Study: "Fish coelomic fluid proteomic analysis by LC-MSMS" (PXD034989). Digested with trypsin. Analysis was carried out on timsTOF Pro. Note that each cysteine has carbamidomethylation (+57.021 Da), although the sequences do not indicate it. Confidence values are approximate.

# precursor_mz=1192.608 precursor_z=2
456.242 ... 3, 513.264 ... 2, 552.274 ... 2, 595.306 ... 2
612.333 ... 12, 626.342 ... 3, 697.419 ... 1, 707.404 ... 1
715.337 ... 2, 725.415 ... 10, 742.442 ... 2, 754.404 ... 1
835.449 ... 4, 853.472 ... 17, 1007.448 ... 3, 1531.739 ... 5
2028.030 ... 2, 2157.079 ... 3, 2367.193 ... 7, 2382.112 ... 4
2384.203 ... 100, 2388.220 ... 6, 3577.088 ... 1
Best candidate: VQEVGVLQPAAVSVYEYYNQK - confident, 99%
Modified residues: none | Elemental formula: C109H166N26O34 | Monoisotopic mass: 2383.2060 Da | Intensity explained: 86% | Bonds covered: 10 of 20 | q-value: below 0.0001 | Measured neutral mass: 2383.201 Da | Residues whose order the peaks leave open: V1-Q2, P9-V14, Y15-E16, Y18-K21
Assignments: 552.274 [y4], 715.337 [y5], 1007.448 [y7], 1531.739 [y13], 2028.030 [y18], 2157.079 [y19], 456.242 [b4], 513.264 [b5], 612.333 [b6], 725.415 [b7], 853.472 [b8], 595.306 [b6-NH3], 707.404 [b7-H2O], 697.419 [a7], 2384.203 [p]